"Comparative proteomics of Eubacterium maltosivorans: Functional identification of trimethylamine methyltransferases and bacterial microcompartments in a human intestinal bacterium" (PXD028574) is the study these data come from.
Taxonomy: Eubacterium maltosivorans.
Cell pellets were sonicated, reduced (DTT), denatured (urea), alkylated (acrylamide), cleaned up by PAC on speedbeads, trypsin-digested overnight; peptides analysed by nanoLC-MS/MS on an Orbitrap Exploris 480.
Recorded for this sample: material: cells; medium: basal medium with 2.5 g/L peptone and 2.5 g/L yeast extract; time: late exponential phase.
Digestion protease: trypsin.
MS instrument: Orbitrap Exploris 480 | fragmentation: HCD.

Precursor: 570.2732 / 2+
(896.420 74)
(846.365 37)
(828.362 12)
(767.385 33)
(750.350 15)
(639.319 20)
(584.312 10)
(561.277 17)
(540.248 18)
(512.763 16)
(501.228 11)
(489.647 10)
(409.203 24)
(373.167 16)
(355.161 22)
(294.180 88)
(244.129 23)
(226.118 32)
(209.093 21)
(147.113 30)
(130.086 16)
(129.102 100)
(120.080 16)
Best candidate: DKEQVMDFK
Confidence: 99%
Next best: none in contention
PTMs: none
Monoisotopic mass: 1138.5329 Da
Intensity explained: 94%
Cleavages seen: 8 of 8
Protein match: DegV family protein (CPZ25_000415, A0A4P9C3F9)
Taxon: Eubacterium maltosivorans
Residues whose order the peaks leave open: none
Marked peaks:
(896.420 74) y7
(846.365 37) b7
(828.362 12) b7-18
(767.385 33) y6
(750.350 15) y6-17
(639.319 20) y5
(584.312 10) none
(561.277 17) precursor-18(2+)
(540.248 18) y4
(512.763 16) y8(2+)
(501.228 11) b4
(489.647 10) none
(409.203 24) y3
(373.167 16) b3
(355.161 22) b3-18
(294.180 88) y2
(244.129 23) b2
(226.118 32) b2-18
(209.093 21) none
(147.113 30) y1
(130.086 16) y1-17
(129.102 100) y1-18
(120.080 16) imm F